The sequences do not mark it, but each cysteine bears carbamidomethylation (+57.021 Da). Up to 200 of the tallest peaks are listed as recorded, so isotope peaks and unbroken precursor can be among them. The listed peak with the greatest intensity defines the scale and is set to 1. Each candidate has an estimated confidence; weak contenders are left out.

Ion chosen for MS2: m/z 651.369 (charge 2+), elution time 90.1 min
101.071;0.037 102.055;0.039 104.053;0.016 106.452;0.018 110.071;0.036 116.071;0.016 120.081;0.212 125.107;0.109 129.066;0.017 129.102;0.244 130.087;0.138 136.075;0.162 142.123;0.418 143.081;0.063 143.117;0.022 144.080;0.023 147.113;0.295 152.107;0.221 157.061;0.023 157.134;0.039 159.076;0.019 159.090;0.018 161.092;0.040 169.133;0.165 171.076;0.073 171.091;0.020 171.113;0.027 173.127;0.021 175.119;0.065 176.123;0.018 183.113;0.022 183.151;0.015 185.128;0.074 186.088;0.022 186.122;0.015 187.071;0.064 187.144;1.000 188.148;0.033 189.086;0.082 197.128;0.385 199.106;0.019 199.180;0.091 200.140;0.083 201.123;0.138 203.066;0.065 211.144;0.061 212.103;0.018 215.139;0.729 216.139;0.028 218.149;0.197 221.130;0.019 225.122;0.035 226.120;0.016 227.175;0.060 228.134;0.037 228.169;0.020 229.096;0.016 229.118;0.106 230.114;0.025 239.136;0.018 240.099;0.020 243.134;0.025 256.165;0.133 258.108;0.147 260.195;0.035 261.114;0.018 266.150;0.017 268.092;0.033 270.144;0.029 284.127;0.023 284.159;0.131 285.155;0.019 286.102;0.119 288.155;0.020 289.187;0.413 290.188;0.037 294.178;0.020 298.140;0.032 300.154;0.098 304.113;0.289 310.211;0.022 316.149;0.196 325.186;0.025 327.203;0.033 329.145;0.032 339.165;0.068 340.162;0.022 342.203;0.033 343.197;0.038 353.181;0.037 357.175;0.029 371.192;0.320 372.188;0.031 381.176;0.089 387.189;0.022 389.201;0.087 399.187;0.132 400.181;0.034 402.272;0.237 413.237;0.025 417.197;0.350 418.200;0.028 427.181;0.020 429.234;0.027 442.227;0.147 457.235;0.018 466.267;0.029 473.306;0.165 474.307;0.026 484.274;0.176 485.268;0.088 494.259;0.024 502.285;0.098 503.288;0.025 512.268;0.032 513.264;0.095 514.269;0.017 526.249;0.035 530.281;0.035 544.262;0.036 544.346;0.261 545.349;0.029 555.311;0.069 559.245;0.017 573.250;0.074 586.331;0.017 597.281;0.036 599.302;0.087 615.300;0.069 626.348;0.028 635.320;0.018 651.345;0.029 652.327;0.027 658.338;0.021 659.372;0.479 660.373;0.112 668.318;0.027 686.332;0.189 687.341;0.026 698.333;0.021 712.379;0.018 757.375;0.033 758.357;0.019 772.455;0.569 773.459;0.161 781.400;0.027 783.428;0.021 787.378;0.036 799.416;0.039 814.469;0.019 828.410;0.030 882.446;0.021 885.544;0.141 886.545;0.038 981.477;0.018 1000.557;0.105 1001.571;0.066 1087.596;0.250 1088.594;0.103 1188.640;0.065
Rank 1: LTSDILDAAIAAK
Conf.: 0.99
Modifications: none
Formula: C57H100N14O20
Monoisotopic mass: 1300.7238 Da
Order not fixed by the main ion series: none
Peak annotations:
147.113 → y1
218.149 → y2
289.187 → y3
402.272 → y4
473.306 → y5
544.346 → y6
659.372 → y7
772.455 → y8
885.544 → y9
1000.557 → y10
1087.596 → y11
1188.640 → y12
215.139 → b2
417.197 → b4
530.281 → b5
129.102 → y1-H2O
130.087 → y1-NH3
200.140 → y2-H2O
201.123 → y2-NH3
197.128 → b2-H2O
284.159 → b3-H2O
399.187 → b4-H2O
512.268 → b5-H2O
882.446 → b9-H2O
187.144 → a2
389.201 → a4
502.285 → a5
143.081 → internal AA
157.134 → internal AI-CO
159.076 → internal DA-CO
161.092 → internal TS-CO
171.076 → internal TS-H2O
185.128 → internal AI
187.071 → internal DA
189.086 → internal TS
199.180 → internal IL-CO
203.066 → internal SD
227.175 → internal IL
229.118 → internal DI
256.165 → internal AAI
258.108 → internal DAA
286.102 → internal TSD-H2O
298.140 → internal SDI-H2O
300.154 → internal LDA
304.113 → internal TSD
316.149 → internal SDI
327.203 → internal AAIA
342.203 → internal DIL
371.192 → internal LDAA
413.237 → internal ILDA
429.234 → internal SDIL
457.235 → internal DILD
188.148 → a2 isotope
216.139 → b2 isotope
290.188 → y3 isotope
418.200 → b4 isotope
474.307 → y5 isotope
503.288 → a5 isotope
545.349 → y6 isotope
660.373 → y7 isotope
773.459 → y8 isotope
886.545 → y9 isotope
1001.571 → y10 isotope
1088.594 → y11 isotope

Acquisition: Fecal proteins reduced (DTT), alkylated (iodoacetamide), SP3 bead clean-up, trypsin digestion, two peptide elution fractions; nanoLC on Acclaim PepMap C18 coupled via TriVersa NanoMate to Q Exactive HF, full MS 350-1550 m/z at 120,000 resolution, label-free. Digestion enzyme: trypsin. Note that the instrument was Q Exactive HF.